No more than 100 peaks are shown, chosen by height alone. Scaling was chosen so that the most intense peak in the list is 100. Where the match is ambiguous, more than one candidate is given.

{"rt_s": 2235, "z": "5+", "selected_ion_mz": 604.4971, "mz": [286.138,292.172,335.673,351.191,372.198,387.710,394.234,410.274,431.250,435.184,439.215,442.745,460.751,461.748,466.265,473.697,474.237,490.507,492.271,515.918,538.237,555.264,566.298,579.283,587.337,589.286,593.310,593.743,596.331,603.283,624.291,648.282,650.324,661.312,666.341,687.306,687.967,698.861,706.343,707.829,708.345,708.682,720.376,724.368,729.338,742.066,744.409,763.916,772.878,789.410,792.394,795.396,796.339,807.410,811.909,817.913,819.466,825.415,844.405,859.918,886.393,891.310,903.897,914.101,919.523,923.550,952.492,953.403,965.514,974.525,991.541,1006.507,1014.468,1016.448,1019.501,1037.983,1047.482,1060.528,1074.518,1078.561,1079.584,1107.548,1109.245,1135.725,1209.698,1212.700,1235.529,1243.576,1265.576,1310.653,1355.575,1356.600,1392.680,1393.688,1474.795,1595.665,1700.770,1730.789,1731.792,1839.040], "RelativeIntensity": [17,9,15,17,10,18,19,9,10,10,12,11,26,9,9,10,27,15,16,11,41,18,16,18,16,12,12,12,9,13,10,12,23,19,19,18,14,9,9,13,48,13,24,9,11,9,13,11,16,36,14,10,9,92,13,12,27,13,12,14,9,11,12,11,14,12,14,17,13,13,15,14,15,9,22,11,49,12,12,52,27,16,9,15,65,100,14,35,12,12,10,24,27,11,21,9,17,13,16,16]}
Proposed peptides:
1. VADALTNAVAHVDDMPNALSALSDLHAHK and a sodium ion in place of a proton (+21.982 Da), position not fixed by the fragments - low, 40%
2. something unlisted - low, 60%
Annotation:
286.138	b3
460.751	y8²⁺
492.271	y4
596.331	y11²⁺
650.324	b13²⁺
707.829	b14²⁺
720.376	y6
789.410	y7-H2O
807.410	y7
991.541	y9
1014.468	b20²⁺
1037.983	y19-H2O²⁺
1078.561	y10

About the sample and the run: The sample was prepared from Homo sapiens. The study asks which factors drive structural valve deterioration of bioprosthetic heart valves fixed with ethylene glycol diglycidyl ether (EGDE) instead of glutaraldehyde. Proteomes of EGDE-treated bioprosthetic valves explanted because of structural valve deterioration were compared with native aortic valves excised for calcific aortic valve disease. Protease: trypsin. Source instrument: maXis.